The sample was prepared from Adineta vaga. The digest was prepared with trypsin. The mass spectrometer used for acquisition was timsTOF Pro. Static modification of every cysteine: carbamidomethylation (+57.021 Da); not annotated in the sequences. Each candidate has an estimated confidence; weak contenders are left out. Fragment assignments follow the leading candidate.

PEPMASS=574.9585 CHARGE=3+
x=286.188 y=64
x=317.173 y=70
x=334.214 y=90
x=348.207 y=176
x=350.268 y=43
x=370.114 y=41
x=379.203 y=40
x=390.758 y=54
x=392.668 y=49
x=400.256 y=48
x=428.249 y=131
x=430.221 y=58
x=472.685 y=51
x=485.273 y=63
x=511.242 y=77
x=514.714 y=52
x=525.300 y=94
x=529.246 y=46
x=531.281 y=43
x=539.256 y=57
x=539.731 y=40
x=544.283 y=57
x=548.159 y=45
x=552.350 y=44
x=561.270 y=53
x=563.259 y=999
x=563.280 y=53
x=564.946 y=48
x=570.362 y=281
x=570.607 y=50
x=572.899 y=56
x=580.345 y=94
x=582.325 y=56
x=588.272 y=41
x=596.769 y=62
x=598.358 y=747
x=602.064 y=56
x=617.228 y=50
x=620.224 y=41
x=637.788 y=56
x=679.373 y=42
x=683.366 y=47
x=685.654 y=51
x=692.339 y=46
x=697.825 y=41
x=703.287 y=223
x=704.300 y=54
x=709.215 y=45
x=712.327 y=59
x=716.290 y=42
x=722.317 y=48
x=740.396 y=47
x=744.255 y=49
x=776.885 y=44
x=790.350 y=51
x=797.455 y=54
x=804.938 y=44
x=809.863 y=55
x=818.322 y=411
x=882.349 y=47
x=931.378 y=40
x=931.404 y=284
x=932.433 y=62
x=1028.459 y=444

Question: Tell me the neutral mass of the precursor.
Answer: First m/z − 1.00728, then × 3: 1721.854 Da.

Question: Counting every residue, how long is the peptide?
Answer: It contains 15 residues.

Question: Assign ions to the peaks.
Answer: 563.26: y9 2+, 598.36: b6, 1028.46: y8, 818.32: y6, 931.40: y7, 570.36: a6, 703.29: y5, 348.21: b7 2+, 428.25: b4, 580.35: b6-H2O, 485.27: b5, 400.26: a4, 776.89: y13 2+, 588.27: y4

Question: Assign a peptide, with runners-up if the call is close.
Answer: GLKEGIPPLDDYYDK 99%

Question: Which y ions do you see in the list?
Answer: y4, y5, y6, y7, y8, y9 and y13.

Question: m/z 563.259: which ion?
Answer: m/z 563.259 is due to y9 2+, that is, the last 9 residues (PPLDDYYDK), charge 2+.